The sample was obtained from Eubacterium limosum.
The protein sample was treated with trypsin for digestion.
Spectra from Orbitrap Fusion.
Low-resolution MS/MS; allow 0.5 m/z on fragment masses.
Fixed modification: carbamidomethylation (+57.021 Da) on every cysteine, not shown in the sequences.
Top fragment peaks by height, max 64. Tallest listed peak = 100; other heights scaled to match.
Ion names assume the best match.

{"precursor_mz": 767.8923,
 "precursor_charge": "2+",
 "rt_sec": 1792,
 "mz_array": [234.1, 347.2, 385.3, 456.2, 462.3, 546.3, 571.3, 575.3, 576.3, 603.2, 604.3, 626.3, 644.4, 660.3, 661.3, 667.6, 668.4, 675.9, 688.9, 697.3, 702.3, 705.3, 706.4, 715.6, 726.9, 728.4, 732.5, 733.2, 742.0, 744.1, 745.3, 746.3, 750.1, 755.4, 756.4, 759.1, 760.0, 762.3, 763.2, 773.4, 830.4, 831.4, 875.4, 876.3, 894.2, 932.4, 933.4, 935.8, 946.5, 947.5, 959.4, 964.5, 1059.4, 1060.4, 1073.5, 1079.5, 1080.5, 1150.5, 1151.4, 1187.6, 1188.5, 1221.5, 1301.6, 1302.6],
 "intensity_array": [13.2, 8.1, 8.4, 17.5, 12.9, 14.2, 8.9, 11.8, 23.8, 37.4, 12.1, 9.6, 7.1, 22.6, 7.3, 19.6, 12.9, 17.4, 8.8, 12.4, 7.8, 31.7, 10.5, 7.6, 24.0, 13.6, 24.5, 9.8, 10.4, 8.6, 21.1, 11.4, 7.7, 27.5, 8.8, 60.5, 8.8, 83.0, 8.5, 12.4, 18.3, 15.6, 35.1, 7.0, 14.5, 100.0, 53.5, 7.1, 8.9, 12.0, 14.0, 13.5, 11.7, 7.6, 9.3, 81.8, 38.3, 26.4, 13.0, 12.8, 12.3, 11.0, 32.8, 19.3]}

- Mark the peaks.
  y2	234.1
y3	347.2
y4	462.3
y5	576.3
y6	705.3
y7	762.3
y8	875.4
y9	932.4
y10	1079.5
y11	1150.5
y12	1221.5
y13++	675.9
b4	385.3
b5	456.2
b6	603.2
b7	660.3
b8	773.4
b9	830.4
b10	959.4
b11	1073.5
b13	1301.6
y7-NH3	745.3
y14-H2O++	702.3
b8-H2O	755.4
a6	575.3
p-H2O++	759.1
b6 isotope	604.3
b7 isotope	661.3
y6 isotope	706.4
y7-NH3 isotope	746.3
b8-H2O isotope	756.4
y7 isotope	763.2
y8 isotope	876.3
y9 isotope	933.4
y10 isotope	1080.5
y11 isotope	1151.4
b13 isotope	1302.6

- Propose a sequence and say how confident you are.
  1) LAEAAFGIGENDISK, probability 99%